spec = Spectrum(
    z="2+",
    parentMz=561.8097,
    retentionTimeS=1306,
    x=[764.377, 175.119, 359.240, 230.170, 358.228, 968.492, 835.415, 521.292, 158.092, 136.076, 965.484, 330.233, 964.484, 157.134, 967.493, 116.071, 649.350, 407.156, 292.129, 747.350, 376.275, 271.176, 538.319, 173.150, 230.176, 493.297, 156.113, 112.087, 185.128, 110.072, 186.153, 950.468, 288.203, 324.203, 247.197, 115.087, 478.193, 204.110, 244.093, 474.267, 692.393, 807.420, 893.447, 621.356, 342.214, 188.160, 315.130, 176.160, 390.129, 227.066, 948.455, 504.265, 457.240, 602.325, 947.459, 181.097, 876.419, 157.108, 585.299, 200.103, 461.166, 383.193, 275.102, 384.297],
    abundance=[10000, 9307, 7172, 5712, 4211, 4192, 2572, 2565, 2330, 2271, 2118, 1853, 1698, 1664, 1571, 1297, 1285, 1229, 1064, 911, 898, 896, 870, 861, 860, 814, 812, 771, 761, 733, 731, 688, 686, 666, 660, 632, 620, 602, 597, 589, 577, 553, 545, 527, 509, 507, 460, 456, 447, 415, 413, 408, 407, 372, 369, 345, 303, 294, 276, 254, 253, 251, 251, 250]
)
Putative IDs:
  [+229.1629]-QYQDAIR (confident, 99%)
Modified residues: a TMT 6/10/11-plex tag on the N-terminus
Formula: C46[13C]4H80N13[15N]O15
Precursor error: +1.5 ppm
Intensity explained: 71%
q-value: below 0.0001
Precursor neutral mass: 1121.605 Da
Ions assigned:
b(4): 764.377
y(1): 175.119
y(3): 359.240
intact tag: 230.170
b(1): 358.228
b(5): 835.415
b(2): 521.292
y(1)-NH3: 158.092
Y immonium: 136.076
a(1): 330.233
int AI-CO: 157.134
b(3): 649.350
int YQD: 407.156
int YQ: 292.129
b(4)-NH3: 747.350
y(2)-NH3: 271.176
a(2): 493.297
R-NH3 immonium: 112.087
int AI: 185.128
y(2): 288.203
int YQDA: 478.193
int QD: 244.093
y(4): 474.267
a(5): 807.420
a(3): 621.356
y(3)-NH3: 342.214
int QDA: 315.130
b(2)-NH3: 504.265
y(4)-NH3: 457.240
y(5): 602.325
y(1)-H2O: 157.108
y(5)-NH3: 585.299

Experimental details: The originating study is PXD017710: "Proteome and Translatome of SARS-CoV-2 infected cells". Species of origin: Homo sapiens. The sample: run type: fraction series; material: cells; fraction: 2. Digestion: trypsin. How were the spectra acquired? On Q Exactive HF, using HCD.